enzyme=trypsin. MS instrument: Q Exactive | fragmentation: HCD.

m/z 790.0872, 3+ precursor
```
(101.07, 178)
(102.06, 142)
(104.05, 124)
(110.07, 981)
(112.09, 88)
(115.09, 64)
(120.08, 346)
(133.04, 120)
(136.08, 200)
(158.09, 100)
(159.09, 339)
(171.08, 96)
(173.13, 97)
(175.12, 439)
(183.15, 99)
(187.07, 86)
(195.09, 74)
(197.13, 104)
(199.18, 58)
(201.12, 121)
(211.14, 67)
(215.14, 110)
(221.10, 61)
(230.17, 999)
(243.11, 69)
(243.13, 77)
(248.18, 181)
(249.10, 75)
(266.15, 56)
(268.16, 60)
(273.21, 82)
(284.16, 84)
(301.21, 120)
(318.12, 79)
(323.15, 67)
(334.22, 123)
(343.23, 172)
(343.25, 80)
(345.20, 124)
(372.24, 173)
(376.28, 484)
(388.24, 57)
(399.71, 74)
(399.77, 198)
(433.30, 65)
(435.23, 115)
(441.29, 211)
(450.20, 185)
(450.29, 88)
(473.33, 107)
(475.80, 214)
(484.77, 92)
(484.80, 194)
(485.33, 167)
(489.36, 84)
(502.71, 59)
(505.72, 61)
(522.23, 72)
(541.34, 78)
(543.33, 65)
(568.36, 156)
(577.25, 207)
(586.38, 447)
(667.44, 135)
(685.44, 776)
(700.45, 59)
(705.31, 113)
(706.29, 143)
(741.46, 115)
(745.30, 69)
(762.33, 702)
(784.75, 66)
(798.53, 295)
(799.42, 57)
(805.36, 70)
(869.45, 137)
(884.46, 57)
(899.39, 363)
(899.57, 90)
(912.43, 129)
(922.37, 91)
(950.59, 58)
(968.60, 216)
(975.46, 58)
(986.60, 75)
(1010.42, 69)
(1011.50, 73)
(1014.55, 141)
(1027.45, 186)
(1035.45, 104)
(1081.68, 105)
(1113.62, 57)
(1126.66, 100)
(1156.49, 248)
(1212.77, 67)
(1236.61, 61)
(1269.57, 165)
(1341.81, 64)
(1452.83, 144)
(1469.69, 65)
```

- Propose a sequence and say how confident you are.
  * (+229.16)-AALTVITSLLEQHGQGGQC(+57.02)R - 0.99

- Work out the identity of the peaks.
  175.12: y1, 577.25: y5, 705.31: y6, 762.33: y7, 899.39: y8, 450.20: y8++, 1027.45: y9, 1156.49: y10, 1269.57: y11, 1469.69: y13, 301.21: b1, 372.24: b2, 485.33: b3, 586.38: b4, 685.44: b5, 798.53: b6, 899.57: b7, 986.60: b8, 1212.77: b10, 1341.81: b11, 158.09: y1-NH3, 318.12: y2-NH3, 745.30: y7-NH3, 1010.42: y9-NH3, 505.72: y9-NH3++, 568.36: b4-H2O, 667.44: b5-H2O, 968.60: b8-H2O, 1081.68: b9-H2O, 273.21: a1, 173.13: int TV-CO, 195.09: int HG, 197.13: int LT-H2O, 201.12: int TV, 215.14: int LT, 243.11: int GQG, 243.13: int LE, 323.15: int QHG, 101.07: immonium Q, 102.06: immonium E, 110.07: immonium H, 112.09: immonium R-NH3, 133.04: immonium C(cam), 230.17: intact tag

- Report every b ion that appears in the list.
  b1, b2, b3, b4, b5, b6, b7, b8, b10 and b11.